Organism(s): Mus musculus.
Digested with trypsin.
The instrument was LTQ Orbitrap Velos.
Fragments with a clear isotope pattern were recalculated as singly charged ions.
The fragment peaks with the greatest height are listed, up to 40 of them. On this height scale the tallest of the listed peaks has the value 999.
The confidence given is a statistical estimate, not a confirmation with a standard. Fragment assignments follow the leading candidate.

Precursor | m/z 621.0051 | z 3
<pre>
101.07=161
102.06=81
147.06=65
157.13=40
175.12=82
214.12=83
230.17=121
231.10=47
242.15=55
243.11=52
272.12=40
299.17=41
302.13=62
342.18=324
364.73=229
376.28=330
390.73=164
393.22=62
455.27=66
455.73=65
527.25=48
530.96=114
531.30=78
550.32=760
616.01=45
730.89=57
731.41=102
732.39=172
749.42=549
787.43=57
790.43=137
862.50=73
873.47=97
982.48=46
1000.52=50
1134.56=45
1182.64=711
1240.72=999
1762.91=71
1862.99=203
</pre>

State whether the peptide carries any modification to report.
Affirmative: propionamide on C14 and a TMT 6/10/11-plex tag on K15.

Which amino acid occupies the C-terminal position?
Lysine (K).

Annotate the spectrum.
550.32: y2, 749.42: y4, 376.28: y1, 342.18: b3, 732.39: y4-NH3, 101.07: Imm-Q, 230.17: intact tag, 731.41: y4-H2O, 214.12: b2, 102.06: Imm-E, 862.50: y5, 455.27: b4, 302.13: internal TEA, 982.48: b10-NH3, 299.17: internal QIG

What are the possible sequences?
VNQIGSVTEAIQAC[+71.0371]K[+229.1629] - 99%

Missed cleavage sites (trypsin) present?
None present.

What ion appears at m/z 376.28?
The peak at m/z 376.28 is y1: the last residue (K), charge 1+.